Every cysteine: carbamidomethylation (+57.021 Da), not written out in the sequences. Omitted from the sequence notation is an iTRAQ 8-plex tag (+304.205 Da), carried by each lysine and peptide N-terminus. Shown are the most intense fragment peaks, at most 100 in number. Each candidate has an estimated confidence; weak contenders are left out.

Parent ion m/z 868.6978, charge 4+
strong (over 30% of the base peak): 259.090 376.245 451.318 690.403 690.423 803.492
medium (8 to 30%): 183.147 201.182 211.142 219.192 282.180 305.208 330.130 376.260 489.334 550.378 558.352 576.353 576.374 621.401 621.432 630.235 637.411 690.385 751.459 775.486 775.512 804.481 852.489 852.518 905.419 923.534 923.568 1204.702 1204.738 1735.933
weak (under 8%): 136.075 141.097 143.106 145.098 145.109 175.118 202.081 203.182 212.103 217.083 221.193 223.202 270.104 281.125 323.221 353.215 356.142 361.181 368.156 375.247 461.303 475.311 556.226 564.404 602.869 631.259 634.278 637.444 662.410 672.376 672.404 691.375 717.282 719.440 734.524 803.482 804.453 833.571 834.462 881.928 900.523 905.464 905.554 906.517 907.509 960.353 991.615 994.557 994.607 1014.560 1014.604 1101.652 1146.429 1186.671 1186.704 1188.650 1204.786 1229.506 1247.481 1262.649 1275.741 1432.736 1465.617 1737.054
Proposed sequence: ALSNLPGGSSEDSNEADTFAPLAATNSVK (0.99)
Modifications: only the fixed ones
Molecular formula: C134[13C]14H239N39[15N]2O54
Precursor error: -0.2 ppm
Share of listed intensity explained: 46%
Bond coverage: 16 of 28
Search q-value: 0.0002
Protein match: Nucleoside phosphorylase domain-containing protein (Ahy_B10g104910, A0A444X6R9)
Assignments:
803.492	b5
451.318	y1
690.403	b4
376.245	b1
637.411	y3
923.534	y6
489.334	b2
751.459	y4
1204.738	y9
282.180	APL internal
211.142	LP internal
550.378	y2
852.518	y5
558.352	b3-H2O
576.374	b3
202.081	SN internal
353.215	APLA internal
672.404	b4-H2O
602.869	y9++
212.103	PGG internal
905.554	y6-H2O
1186.704	y9-H2O
906.517	y6-NH3
1275.741	y10
662.410	a4
1014.604	b8
1188.650	b10
217.083	SE internal
1432.736	b12

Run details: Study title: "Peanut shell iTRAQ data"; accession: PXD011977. The analysed material came from Arachis hypogaea. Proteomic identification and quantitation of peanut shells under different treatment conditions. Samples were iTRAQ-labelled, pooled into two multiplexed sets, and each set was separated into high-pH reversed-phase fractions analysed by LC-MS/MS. Sample details: run type: fraction series; material: shell; extract: high-pH reversed-phase peptide fraction; itraq channels: mixed treatment conditions. Protease for the digest: trypsin. The peptides were measured on TripleTOF 5600.